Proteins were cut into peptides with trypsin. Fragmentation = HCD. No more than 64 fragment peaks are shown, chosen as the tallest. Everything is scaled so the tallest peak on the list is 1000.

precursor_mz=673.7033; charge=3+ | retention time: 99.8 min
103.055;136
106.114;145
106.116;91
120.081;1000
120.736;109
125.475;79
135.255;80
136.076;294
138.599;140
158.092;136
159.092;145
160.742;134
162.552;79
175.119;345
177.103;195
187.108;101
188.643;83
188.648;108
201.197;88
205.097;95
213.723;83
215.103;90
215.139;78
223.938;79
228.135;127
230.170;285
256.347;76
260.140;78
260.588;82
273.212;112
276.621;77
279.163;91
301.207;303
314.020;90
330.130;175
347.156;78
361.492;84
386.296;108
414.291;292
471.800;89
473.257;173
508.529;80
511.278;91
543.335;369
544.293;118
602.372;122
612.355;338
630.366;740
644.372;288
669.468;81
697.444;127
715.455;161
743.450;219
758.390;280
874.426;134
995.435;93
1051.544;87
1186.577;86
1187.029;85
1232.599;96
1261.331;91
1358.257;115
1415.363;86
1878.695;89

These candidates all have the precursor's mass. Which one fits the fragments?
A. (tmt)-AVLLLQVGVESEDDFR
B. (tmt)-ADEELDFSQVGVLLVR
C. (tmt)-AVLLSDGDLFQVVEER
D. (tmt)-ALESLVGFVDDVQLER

Answer: D

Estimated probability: 99%
Peak annotations: [(175.119, "y1 +R"), (644.372, "y5"), (874.426, "y7 +DD"), (301.207, "b1 +(tmt)-A"), (414.291, "b2 +L"), (543.335, "b3 +E"), (630.366, "b4 +S"), (743.450, "b5 +L"), (158.092, "y1-NH3"), (612.355, "b4-H2O"), (273.212, "a1"), (386.296, "a2"), (602.372, "a4"), (715.455, "a5"), (177.103, "int GF-CO"), (187.108, "int VD-CO"), (205.097, "int GF"), (215.103, "int VD"), (228.135, "int VQ"), (330.130, "int VDD"), (120.081, "F immonium"), (230.170, "cleaved tag")]